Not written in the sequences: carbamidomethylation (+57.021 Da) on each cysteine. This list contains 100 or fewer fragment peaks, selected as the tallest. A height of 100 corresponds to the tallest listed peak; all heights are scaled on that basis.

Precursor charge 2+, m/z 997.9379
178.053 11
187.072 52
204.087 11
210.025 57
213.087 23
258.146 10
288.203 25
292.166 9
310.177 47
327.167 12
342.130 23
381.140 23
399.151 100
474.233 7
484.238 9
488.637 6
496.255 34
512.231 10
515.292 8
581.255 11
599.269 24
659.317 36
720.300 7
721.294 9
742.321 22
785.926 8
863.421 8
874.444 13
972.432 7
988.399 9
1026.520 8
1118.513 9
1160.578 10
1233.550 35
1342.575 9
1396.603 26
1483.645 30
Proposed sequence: [Gln->pyro-Glu]-QTEGLSYDDESKYWYK, probability 99%
Chemical formula: C91H123N19O32
Error: +1.6 ppm
Explained intensity: 72%
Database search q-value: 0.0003
Source protein: ferroxidase (f5, A0A1S3NXF1)
Residues whose order the peaks leave open: Q1-T2, D9-E10, S11-K12, Y15-K16
Annotation: 399.151 -> b4; 187.072 -> internal EG; 310.177 -> y2; 659.317 -> y4; 1233.550 -> y9; 496.255 -> y3; 1483.645 -> y11; 1396.603 -> y10; 599.269 -> b6; 381.140 -> b4-H2O; 213.087 -> b2; 342.130 -> b3; 742.321 -> y11²⁺; 874.444 -> y6; 581.255 -> b6-H2O; 258.146 -> internal GLS; 512.231 -> b5; 1118.513 -> y8; 484.238 -> a5; 292.166 -> y2-H2O

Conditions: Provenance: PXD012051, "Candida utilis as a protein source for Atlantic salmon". Organism of origin: Salmo salar. Recorded for this sample: material: blood plasma. Cleavage enzyme: trypsin. Acquired on Q Exactive.